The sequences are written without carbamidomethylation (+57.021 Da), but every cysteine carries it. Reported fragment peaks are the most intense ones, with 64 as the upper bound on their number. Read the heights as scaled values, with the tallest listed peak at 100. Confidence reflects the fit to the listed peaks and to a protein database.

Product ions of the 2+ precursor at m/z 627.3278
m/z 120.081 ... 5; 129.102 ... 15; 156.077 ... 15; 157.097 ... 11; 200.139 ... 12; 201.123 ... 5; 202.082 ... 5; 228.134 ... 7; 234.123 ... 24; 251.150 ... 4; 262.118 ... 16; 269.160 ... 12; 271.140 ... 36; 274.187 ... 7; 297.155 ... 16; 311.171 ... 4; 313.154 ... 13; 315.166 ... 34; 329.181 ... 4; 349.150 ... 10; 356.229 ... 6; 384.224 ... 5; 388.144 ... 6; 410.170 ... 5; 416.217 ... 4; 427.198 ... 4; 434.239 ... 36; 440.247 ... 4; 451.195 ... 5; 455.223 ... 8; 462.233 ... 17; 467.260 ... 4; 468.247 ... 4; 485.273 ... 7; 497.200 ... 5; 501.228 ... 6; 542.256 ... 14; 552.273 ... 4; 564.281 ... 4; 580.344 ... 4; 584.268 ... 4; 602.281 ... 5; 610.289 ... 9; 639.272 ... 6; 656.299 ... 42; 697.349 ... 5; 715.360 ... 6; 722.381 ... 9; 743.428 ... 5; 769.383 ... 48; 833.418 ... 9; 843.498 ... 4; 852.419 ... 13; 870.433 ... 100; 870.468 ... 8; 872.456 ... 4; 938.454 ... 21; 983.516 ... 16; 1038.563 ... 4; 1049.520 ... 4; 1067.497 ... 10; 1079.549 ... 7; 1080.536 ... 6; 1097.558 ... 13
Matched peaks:
870.433  y8
769.383  y7
656.299  y6
271.140  b3
315.166  internal-INS
297.155  internal-INS-H2O
983.516  y9
156.077  y1
129.102  a2
542.256  y5
1097.558  y10
852.419  y8-H2O
269.160  y2
200.139  internal-NL-CO
157.097  b2
455.223  y4
485.273  b5
1079.549  y10-H2O
228.134  internal-NL
639.272  y6-NH3
1080.536  y10-NH3
388.144  internal-NSGE
356.229  a4
202.082  internal-NS
384.224  b4
311.171  internal-NLT-H2O
329.181  internal-NLT
251.150  y2-H2O
468.247  b5-NH3
580.344  b6-H2O
416.217  internal-TINS
467.260  b5-H2O
Match: GVNLTINSGEIH - 99%
Modified residues: none
Chemical formula: C53H88N16O19
Theoretical neutral mass: 1252.6412 Da
Precursor error: -0.1 ppm
Cleavages seen: 9 of 11
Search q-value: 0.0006
Residues the ladder does not order: G1-V2, G9-E10

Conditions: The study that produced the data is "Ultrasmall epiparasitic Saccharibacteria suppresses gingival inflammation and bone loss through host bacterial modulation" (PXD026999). The origin of the sample is Schaalia odontolytica. Conditions of this sample: material: cell wall; medium: brain heart infusion (BHI) broth; time: 24 h growth; extract: mutanolysin-released cell wall proteins. Enzyme: trypsin. Instrument | Orbitrap Fusion.